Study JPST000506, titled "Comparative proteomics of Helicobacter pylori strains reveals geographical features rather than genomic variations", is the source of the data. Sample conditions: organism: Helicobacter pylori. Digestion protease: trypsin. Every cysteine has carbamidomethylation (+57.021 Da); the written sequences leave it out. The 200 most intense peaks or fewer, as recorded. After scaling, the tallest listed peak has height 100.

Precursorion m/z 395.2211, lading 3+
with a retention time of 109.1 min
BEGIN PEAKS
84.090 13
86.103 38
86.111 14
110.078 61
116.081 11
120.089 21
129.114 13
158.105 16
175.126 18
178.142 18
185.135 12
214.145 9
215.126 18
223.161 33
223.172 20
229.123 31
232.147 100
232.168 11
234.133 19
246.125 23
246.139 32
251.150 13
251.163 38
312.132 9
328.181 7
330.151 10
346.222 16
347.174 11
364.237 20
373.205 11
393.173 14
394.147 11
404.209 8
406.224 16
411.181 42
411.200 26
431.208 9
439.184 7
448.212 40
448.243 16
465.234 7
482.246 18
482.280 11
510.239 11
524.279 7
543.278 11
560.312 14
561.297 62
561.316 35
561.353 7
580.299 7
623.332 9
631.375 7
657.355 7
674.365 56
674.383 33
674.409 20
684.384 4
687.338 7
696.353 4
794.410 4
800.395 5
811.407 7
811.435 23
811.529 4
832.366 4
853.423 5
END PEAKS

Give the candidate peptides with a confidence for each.
* VCLHLITDGR, probability 99%

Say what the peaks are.
imm(R) (129.11), y3 (347.17), y7(2+) (406.22), y4 (448.21), b4 (510.24), y5-18 (543.28), y5 (561.30), b5 (623.33), y6-17 (657.36), y6 (674.38), y7-17 (794.41), y7 (811.44)

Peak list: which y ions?
y3, y4, y5, y6 and y7.

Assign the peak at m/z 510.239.
m/z 510.239 is labelled b4, which refers to the first 4 residues (VCLH), charge 1+.

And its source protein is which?
2,3-bisphosphoglycerate-independent phosphoglycerate mutase (gpmI, P56196, Helicobacter pylori), residues 138 to 147.